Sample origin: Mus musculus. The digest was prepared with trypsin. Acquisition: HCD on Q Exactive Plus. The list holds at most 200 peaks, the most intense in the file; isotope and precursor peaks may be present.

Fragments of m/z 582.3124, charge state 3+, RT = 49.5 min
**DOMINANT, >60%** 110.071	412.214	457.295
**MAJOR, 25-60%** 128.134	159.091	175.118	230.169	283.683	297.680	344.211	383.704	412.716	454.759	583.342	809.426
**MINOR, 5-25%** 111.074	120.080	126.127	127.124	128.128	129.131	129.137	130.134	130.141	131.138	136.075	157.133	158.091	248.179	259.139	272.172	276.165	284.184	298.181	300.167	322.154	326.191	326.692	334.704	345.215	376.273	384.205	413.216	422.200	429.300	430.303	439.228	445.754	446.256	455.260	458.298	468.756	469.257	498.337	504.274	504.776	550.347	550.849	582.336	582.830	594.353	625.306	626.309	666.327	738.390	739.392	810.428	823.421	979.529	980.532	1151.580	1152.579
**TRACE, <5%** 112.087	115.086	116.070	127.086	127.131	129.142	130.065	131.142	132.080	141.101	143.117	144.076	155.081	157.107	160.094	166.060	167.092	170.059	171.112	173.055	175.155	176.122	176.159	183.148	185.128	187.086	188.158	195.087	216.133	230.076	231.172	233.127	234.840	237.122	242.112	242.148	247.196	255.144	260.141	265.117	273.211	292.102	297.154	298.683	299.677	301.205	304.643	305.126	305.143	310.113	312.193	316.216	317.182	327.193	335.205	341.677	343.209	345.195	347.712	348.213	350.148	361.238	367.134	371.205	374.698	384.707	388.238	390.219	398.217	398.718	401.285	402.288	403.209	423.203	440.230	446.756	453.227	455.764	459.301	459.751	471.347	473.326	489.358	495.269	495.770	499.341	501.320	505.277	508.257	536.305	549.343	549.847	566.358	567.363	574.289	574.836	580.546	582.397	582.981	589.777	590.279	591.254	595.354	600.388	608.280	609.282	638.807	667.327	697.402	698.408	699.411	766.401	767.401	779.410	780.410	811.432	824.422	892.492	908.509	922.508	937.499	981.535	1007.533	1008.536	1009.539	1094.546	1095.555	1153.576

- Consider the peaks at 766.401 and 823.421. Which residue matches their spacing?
  Observed 57.020, residue mass 57.021, matched to glycine (G).

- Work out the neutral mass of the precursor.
  (m/z − 1.00728) × 3 = 1743.915 Da.

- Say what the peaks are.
  y1	175.118
y2	276.165
y3	439.228
y4	625.306
y5	738.390
y6	809.426
y7	922.508
y8	979.529
y10	1151.580
b1	344.211
b2	457.295
b3	594.353
b3++	297.680
b4++	326.191
b5	766.401
b5++	383.704
b6	823.421
b6++	412.214
b7++	468.756
b8	1007.533
b8++	504.274
y1-H2O	157.107
y1-NH3	158.091
y2-NH3	259.139
y3-NH3	422.200
y4-NH3	608.280
y4-NH3++	304.643
b4-H2O++	317.182
b5-H2O++	374.698
b6-H2O++	403.209
b7-H2O++	459.751
b8-H2O++	495.269
a1	316.216
a2	429.300
a3	566.358
internal GI-CO	143.117
internal IA-CO	157.133
internal HG-CO	167.092
internal GI	171.112
internal GD	173.055
internal IA	185.128
internal HG	195.087
internal GDG	230.076
internal YT-CO	237.122
internal GIA	242.148
internal YT	265.117
internal LW-CO	272.172
internal LW	300.167
internal HGD	310.113
internal WY-CO	322.154
internal WY	350.148
internal HGDG	367.134
internal ALW	371.205
imm(H)	110.071
imm(R-NH3)	112.087
imm(Y)	136.075
imm(W)	159.091
cleaved tag	230.169
reporter ion	126.127
reporter ion	127.124
reporter ion	127.131
reporter ion	128.128
reporter ion	128.134
reporter ion	129.131
reporter ion	129.137
reporter ion	129.142
reporter ion	130.134
reporter ion	130.141
reporter ion	131.138
reporter ion	131.142
imm(H) M+1	111.074
imm(W) M+1	160.094
y1 M+1	176.122
cleaved tag M+1	231.172
y2-NH3 M+1	260.141
b3++ M+1	298.181
b3++ M+2	298.683
y4-NH3++ M+1	305.143
b4++ M+1	326.692
b4++ M+2	327.193
b1 M+1	345.215
b5++ M+1	384.205
b5++ M+2	384.707
b6++ M+1	412.716
b6++ M+2	413.216
y3-NH3 M+1	423.203
a2 M+1	430.303
y3 M+1	440.230
b2 M+1	458.298
b2 M+2	459.301
b7++ M+1	469.257
b8-H2O++ M+1	495.770
b8++ M+1	504.776
b8++ M+2	505.277
a3 M+1	567.363
b3 M+1	595.354
y4-NH3 M+1	609.282
y4 M+1	626.309
y5 M+1	739.392
b5 M+1	767.401
y6 M+1	810.428
y6 M+2	811.432
b6 M+1	824.422
y8 M+1	980.532
y8 M+2	981.535
b8 M+1	1008.536
b8 M+2	1009.539
y10 M+1	1152.579
y10 M+2	1153.576

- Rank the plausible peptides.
  [TMT6plex]-NLHGDGIALWYTR
Conf.: firm